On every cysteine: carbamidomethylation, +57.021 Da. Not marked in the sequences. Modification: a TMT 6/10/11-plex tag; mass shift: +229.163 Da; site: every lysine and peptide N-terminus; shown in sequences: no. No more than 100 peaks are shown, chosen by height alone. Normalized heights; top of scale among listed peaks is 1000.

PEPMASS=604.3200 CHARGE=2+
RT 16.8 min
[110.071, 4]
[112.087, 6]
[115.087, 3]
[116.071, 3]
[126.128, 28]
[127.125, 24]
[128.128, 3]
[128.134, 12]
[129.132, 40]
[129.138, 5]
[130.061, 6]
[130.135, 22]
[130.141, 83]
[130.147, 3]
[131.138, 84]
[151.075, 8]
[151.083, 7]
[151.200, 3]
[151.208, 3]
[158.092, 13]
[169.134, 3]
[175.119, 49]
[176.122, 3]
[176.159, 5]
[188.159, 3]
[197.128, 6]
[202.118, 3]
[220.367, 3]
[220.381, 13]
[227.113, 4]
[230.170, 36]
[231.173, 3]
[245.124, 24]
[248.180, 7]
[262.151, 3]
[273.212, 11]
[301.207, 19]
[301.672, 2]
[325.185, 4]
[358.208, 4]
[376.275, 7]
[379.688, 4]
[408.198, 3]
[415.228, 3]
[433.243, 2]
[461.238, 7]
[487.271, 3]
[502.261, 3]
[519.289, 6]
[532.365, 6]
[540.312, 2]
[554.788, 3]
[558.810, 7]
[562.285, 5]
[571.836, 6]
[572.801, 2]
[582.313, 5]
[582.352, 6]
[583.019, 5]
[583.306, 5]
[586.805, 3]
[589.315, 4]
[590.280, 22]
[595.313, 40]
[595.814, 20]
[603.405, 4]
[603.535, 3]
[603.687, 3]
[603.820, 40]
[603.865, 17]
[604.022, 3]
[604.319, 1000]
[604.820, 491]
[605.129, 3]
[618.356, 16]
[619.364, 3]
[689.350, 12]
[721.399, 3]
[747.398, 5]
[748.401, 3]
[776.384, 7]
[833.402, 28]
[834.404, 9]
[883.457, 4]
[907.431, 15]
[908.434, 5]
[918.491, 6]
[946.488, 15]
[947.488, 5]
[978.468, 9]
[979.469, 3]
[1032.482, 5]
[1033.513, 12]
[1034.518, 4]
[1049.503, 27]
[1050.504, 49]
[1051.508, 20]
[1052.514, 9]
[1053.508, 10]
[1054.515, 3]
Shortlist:
1. ACEVSGLSR | firm, 99%
PTMs: only the fixed ones
Elemental formula: C46[13C]4H87N14[15N]O17S
Error: +2.1 ppm
Matched intensity: 85%
Measured neutral mass: 1206.625 Da
Identified fragments: y1+ at 175.119; y2+ at 262.151; y5+ at 519.289; y6+ at 618.356; y7+ at 747.398; y8+ at 907.431; b1+ at 301.207; b2+ at 461.238; b3+ at 590.280; b4+ at 689.350; b5+ at 776.384; b6+ at 833.402; b7+ at 946.488; b8+ at 1033.513; y1-NH3+ at 158.092; y2-NH3+ at 245.124; y3-NH3+ at 358.208; y4-NH3+ at 415.228; y5-NH3+ at 502.261; a1+ at 273.212; a2+ at 433.243; a3+ at 562.285; a7+ at 918.491; precursor-H2O++ at 595.313; precursor++ at 604.319; imm R-NH3 at 112.087; whole tag at 230.170; reporter at 126.128; reporter at 127.125; reporter at 128.128; reporter at 128.134; reporter at 129.132; reporter at 129.138; reporter at 130.135; reporter at 130.141; reporter at 130.147; reporter at 131.138; y1+ isotope at 176.122; whole tag isotope at 231.173; precursor-H2O++ isotope at 595.814; precursor++ isotope at 604.820; y6+ isotope at 619.364; y7+ isotope at 748.401; b6+ isotope at 834.404; y8+ isotope at 908.434; b7+ isotope at 947.488; b8+ isotope at 1034.518

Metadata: Species of origin: Oceanidesulfovibrio marinus. The peptides come from proteins digested with trypsin. Note that the data were acquired on Q Exactive Plus with HCD fragmentation.